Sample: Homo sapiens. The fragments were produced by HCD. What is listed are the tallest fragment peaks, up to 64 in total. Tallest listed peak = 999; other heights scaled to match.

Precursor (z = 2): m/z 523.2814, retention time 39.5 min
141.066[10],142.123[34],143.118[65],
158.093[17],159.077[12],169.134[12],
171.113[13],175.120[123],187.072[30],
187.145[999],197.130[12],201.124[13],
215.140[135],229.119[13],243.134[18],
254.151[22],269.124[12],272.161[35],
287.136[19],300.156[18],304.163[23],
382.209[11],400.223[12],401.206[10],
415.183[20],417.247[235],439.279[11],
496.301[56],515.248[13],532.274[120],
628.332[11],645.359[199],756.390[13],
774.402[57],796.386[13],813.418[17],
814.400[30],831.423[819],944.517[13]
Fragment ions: 175.12 (y1 +R) | 304.16 (y2 +E) | 417.25 (y3 +L) | 532.27 (y4 +D) | 645.36 (y5 +L) | 774.40 (y6 +E) | 831.42 (y7 +G) | 215.14 (b2 +TL) | 272.16 (b3 +G) | 401.21 (b4 +E) | 158.09 (y1-NH3) | 287.14 (y2-NH3) | 400.22 (y3-NH3) | 515.25 (y4-NH3) | 628.33 (y5-NH3) | 756.39 (y6-H2O) | 813.42 (y7-H2O) | 814.40 (y7-NH3) | 197.13 (b2-H2O) | 254.15 (b3-H2O) | 187.15 (a2) | 143.12 (internal LG-CO) | 159.08 (internal GE-CO) | 171.11 (internal LG) | 187.07 (internal GE) | 201.12 (internal LD-CO) | 229.12 (internal LD) | 243.13 (internal EL) | 300.16 (internal LGE) | 415.18 (internal GELD)
Interpretation: TLGELDLER, 99%
Modifications: none
Calculated monoisotopic mass: 1044.5451 Da
Precursor mass error: +3.0 ppm
Precursor neutral mass: 1044.548 Da
Order not fixed by the main ion series: T1-L2